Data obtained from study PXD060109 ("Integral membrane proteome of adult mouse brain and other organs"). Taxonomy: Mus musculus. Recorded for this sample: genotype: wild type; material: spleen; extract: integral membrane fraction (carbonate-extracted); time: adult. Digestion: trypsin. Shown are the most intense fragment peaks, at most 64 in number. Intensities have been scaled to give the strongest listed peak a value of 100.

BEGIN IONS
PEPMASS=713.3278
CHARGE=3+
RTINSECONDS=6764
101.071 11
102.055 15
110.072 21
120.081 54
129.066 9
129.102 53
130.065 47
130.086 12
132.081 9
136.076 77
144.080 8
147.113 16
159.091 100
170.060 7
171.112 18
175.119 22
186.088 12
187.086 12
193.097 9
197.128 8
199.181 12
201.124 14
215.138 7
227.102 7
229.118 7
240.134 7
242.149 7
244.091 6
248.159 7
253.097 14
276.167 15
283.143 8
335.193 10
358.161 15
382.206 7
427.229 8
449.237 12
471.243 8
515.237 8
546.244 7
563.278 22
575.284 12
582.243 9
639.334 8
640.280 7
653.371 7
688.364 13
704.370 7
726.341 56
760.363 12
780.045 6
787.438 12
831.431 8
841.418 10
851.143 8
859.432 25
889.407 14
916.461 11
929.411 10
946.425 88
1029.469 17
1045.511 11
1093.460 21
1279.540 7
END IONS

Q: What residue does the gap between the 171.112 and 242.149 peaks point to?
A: Gap: 71.037 | Match: alanine (A) | Residue mass: 71.037

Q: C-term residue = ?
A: The residue is lysine (K).

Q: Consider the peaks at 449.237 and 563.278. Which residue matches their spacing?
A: The interval measures 114.041 and matches asparagine (N), residue mass 114.043.

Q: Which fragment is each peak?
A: {"y1 +K": 147.11, "y2 +T": 248.16, "y3 +S": 335.19, "y4 +N": 449.24, "y5 +N": 563.28, "y6 +Y": 726.34, "y7 +Y": 889.41, "y8 +G": 946.43, "y9 +M(ox)": 1093.46, "y10 +W": 1279.54, "y10^2+": 640.28, "b2 +LG": 171.11, "b3 +A": 242.15, "b5 +GQ": 427.23, "b8 +FGE": 760.36, "b9 +V": 859.43, "b10 +W": 1045.51, "y1-H2O": 129.10, "y1-NH3": 130.09, "y9-CH4SO": 1029.47, "b9-H2O": 841.42, "a9": 831.43, "internal GA": 129.07, "internal GQ": 186.09, "internal EV-CO": 201.12, "internal EV": 229.12, "imm. Q": 101.07, "imm. E": 102.06, "imm. F": 120.08, "imm. Y": 136.08, "imm. W": 159.09}

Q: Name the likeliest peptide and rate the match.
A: {"LGAGQFGEVWM(ox)GYYNNSTK": "near certain, 99%"}